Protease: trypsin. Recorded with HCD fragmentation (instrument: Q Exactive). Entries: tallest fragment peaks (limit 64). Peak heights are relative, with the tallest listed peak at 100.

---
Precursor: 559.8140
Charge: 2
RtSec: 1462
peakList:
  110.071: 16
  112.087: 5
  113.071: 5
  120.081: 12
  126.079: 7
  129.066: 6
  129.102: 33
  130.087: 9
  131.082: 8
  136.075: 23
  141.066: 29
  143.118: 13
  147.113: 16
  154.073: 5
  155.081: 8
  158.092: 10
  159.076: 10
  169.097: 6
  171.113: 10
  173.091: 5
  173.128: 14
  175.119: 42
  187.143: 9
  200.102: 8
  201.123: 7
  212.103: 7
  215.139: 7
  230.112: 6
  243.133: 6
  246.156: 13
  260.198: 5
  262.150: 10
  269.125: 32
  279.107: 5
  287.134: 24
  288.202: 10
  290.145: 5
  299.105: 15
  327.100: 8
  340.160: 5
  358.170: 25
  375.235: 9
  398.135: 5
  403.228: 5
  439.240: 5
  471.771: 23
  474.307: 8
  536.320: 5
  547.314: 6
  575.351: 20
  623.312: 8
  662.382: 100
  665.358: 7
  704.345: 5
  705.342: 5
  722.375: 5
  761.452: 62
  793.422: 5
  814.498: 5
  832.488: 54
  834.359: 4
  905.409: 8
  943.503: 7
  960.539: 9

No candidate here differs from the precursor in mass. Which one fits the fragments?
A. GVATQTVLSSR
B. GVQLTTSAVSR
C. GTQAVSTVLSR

C.

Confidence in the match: 99%
Identified fragments: 175.119 y1, 262.150 y2, 375.235 y3, 474.307 y4, 575.351 y5, 662.382 y6, 761.452 y7, 832.488 y8, 960.539 y9, 159.076 b2, 287.134 b3, 358.170 b4, 158.092 y1-17, 471.771 y9-18^2, 141.066 b2-18, 269.125 b3-18, 340.160 b4-18, 131.082 a2, 143.118 int(AV-28), 171.113 int(AV), 173.128 int(TV-28), 200.102 int(QA), 201.123 int(TV), 212.103 int(TQ-18), 230.112 int(TQ), 112.087 Imm-R-17